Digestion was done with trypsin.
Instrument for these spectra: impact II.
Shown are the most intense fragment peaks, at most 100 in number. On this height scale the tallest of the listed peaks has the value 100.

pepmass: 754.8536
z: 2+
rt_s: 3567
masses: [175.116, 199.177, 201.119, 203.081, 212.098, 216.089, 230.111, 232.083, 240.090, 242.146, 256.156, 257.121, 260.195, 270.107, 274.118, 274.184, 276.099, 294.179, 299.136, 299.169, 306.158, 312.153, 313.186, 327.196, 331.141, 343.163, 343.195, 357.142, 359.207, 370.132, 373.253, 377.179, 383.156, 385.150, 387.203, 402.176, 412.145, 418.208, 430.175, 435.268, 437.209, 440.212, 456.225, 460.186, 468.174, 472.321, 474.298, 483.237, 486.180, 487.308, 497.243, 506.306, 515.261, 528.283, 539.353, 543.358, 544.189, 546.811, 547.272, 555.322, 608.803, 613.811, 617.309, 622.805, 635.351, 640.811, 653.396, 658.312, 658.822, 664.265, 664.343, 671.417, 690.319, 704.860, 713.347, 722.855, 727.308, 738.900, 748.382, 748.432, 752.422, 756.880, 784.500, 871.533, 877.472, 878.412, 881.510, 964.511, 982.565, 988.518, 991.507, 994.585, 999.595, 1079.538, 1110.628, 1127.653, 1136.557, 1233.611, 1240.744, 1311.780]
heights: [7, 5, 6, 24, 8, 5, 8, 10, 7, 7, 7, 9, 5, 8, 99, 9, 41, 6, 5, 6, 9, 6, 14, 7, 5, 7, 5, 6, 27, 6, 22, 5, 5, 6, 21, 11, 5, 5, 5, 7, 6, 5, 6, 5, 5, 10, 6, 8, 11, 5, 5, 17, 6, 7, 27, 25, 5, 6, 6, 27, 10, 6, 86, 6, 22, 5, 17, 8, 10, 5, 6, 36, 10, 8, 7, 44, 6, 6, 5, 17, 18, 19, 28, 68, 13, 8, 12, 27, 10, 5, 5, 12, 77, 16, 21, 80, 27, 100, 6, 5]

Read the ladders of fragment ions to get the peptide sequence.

Precursor m/z 754.8536, charge 2+, neutral mass 1507.693 Da.

y series read C-terminus first; origin at water plus a proton (19.018):
y1 175.116: +156.098 = R
y3 435.268: +260.152 = a gap that may be F + L/I (this step gives no order)
y4 506.306: +71.038 = A
y5 635.351: +129.045 = E
y6 748.432: +113.081 = L/I
y7 877.472: +129.040 = E
y8 964.511: +87.039 = S
y9 1079.538: +115.027 = D
y10 1136.557: +57.019 = G
y11 1233.611: +97.054 = P
Mass difference, last y ion to MH+: 275.09 = a gap that may be M(+15.99) + Q (this step gives no order)

b ions read from the N-terminal end; the starting point is a proton (1.007):
b(n) 276.099: +275.092 = a gap that may be M(+15.99) + Q (this step gives no order)
b(n) 430.175: +154.076 = a gap that may be G + P (this step gives no order)

Sequence with mass gaps: [275.092 Da]PGDSELEA[260.152 Da]R. L stands for leucine or isoleucine, which have the same mass.

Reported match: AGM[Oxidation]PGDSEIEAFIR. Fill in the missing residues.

Gap 275.092 -> AGM[Oxidation] (275.094)
Gap 260.152 -> FI (260.152)
Whole peptide: calculated 1507.698 Da, measured 1507.693.

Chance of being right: 99%
What each peak is:
175.116	y1
270.107	int PGD
276.099	b3
357.142	int PGDS
430.175	b5
435.268	y3
486.180	int PGDSE
506.306	y4
608.803	y11-NH3²⁺
617.309	y11²⁺
635.351	y5
722.855	p-CH4SO²⁺
748.432	y6
877.472	y7
964.511	y8
1079.538	y9
1136.557	y10
1233.611	y11